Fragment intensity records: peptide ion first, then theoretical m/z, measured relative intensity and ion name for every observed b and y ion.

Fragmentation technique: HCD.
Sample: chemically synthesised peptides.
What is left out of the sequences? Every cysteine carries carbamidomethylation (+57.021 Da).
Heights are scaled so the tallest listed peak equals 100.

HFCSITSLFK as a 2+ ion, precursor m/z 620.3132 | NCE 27
147.113 28 y1
285.135 83 b2
294.181 43 y2
323.144 2 b5++
373.668 1 b6++
407.265 7 y3
417.184 2 b7++
445.165 5 b3
473.726 1 b8++
478.250 1 y8++
494.297 11 y4
532.197 4 b4
551.784 8 y9++
595.345 14 y5
645.281 9 b5
708.429 5 y6
746.329 8 b6
795.461 22 y7
833.361 18 b7
946.445 26 b8
955.492 100 y8
1093.514 16 b9
1102.560 74 y9

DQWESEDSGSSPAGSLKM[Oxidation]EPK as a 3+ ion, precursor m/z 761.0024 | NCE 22
147.113 6 y1
244.093 67 b2
244.166 7 y2
430.172 18 b3
559.215 16 b4
580.803 8 y11++
646.247 5 b5
652.829 14 y13++
696.345 16 y14++
753.859 31 y15++
818.380 16 y16++
861.896 95 y17++
926.417 78 y18++
1019.457 100 y19++

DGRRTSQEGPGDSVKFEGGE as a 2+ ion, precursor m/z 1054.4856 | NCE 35
148.060 4 y1
205.082 2 y2
262.103 4 y3
329.157 4 b3
485.258 5 b4
538.214 7 y5
571.271 16 b11++
628.784 51 b12++
666.309 29 y6
672.300 4 b13++
765.378 5 y7
785.882 23 b15++
801.396 4 b7
852.410 40 y8
859.416 4 b16++
923.938 18 b17++
930.439 9 b8
952.448 5 b18++
967.437 4 y9
980.959 13 b19++
996.972 100 y19++
1024.458 5 y10
1121.511 3 y11
1141.534 5 b11
1178.532 10 y12
1256.561 12 b12

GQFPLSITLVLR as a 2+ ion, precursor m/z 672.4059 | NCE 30
175.119 5 y1
186.087 63 b2
288.203 3 y2
333.156 15 b3
387.271 4 y3
500.355 3 y4
506.332 39 y9++
579.866 33 y10++
601.403 17 y5
714.487 9 y6
801.519 30 y7
914.603 16 y8
1011.656 100 y9
1158.724 19 y10

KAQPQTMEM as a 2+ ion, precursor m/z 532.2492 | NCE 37
150.058 100 y1
200.139 10 b2
277.158 7 b5++
279.101 11 y2
327.682 8 b6++
328.198 66 b3
410.141 3 y3
425.251 5 b4
553.309 26 b5
654.357 52 b6
736.300 6 y6
785.397 24 b7
914.440 9 b8

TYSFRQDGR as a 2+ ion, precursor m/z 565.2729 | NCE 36
175.119 8 y1
232.140 100 y2
265.118 13 b2
347.167 4 y3
352.150 3 b3
389.701 3 y6++
433.217 4 y7++
475.226 7 y4
514.749 3 y8++
655.320 5 b5
783.378 2 b6
898.405 53 b7
955.427 4 b8

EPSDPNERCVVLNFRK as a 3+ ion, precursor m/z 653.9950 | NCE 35
147.113 2 y1
227.103 1 b2
303.214 1 y2
339.208 1 y5++
388.742 2 y6++
450.282 4 y3
564.325 12 y4
596.343 6 y9++
660.864 6 y10++
677.409 22 y5
717.885 7 y11++
766.412 100 y12++
776.478 17 y6
823.925 4 y13++
867.441 15 y14++
875.546 3 y7
1035.577 4 y8

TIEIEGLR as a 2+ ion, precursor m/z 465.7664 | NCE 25
175.119 2 y1
215.139 29 b2
237.637 1 y4++
288.203 1 y2
294.179 1 y5++
344.182 8 b3
345.224 8 y3
358.701 1 y6++
415.243 2 y7++
457.266 2 b4
474.267 12 y4
586.308 1 b5
587.351 21 y5
716.394 100 y6
829.478 2 y7